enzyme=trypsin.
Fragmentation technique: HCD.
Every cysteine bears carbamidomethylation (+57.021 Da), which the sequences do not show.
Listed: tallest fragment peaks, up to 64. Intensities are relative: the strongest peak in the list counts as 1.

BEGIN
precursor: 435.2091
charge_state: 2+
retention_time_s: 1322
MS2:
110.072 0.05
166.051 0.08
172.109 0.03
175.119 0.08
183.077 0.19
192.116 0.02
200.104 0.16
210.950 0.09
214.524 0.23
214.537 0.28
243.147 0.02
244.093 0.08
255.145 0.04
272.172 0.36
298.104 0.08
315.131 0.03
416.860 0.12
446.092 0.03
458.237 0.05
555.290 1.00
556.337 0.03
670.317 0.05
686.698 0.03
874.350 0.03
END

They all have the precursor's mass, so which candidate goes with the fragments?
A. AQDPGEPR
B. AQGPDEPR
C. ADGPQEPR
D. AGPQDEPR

AQDPGEPR, candidate A. Totals of matched b and y ions: 7 for A, 4 for B, 3 for C and 2 for D.

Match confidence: firm
Assigned peaks: 175.119 (y1), 272.172 (y2), 458.237 (y4), 555.290 (y5), 670.317 (y6), 200.104 (b2), 315.131 (b3), 255.145 (y2-NH3), 183.077 (b2-NH3), 298.104 (b3-NH3), 172.109 (a2), 244.093 (QD internal)